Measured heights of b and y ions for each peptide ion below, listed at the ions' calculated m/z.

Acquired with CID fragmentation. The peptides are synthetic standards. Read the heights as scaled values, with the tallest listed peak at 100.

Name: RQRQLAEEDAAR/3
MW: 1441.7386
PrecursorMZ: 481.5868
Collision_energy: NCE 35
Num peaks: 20
175.119 14 y1+
221.138 4 b3++
246.156 2 y2+
285.167 5 b2+
317.193 51 y3+
341.709 2 b5++
377.228 4 b6++
432.220 13 y4+
441.268 18 b3+
506.270 12 b8++
561.263 14 y5+
563.784 100 b9++
579.797 1 y10++
599.302 19 b10++
634.821 40 b11++
643.826 17 y11++
690.305 13 y6+
761.342 8 y7+
874.427 3 y8+
1002.485 1 y9+

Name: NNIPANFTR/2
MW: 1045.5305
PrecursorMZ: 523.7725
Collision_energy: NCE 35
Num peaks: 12
229.093 22 b2+
276.167 1 y2+
342.177 53 b3+
353.188 3 y6++
409.730 3 y7++
423.235 1 y3+
466.751 3 y8++
608.315 1 y5+
624.310 2 b6+
705.368 100 y6+
771.378 10 b7+
818.452 7 y7+

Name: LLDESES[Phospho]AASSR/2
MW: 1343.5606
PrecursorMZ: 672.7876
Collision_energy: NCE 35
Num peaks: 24
227.175 27 b2+
262.151 24 y2+
329.631 1 y6++
342.202 29 b3+
349.183 98 y3+
420.220 60 y4+
437.669 40 y8++
471.245 29 b4+
491.257 29 y5+
502.190 6 y9++
558.277 19 b5+
559.703 39 y10++
616.246 27 y11++
658.256 43 y6+
687.320 7 b6+
787.298 11 y7+
854.318 1 b7+
874.330 66 y8+
925.355 9 b8+
996.392 15 b9+
1003.373 13 y9+
1083.424 5 b10+
1118.400 100 y10+
1231.484 2 y11+

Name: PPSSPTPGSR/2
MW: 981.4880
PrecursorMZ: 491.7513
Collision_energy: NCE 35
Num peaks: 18
175.119 5 y1+
195.113 6 b2+
282.145 7 b3+
307.666 10 y6++
351.182 11 y7++
369.177 10 b4+
394.698 3 y8++
416.225 20 y4+
443.225 100 y9++
517.273 5 y5+
567.277 6 b6+
614.326 50 y6+
664.330 2 b7+
701.358 30 y7+
721.352 2 b8+
788.390 34 y8+
808.384 3 b9+
885.442 31 y9+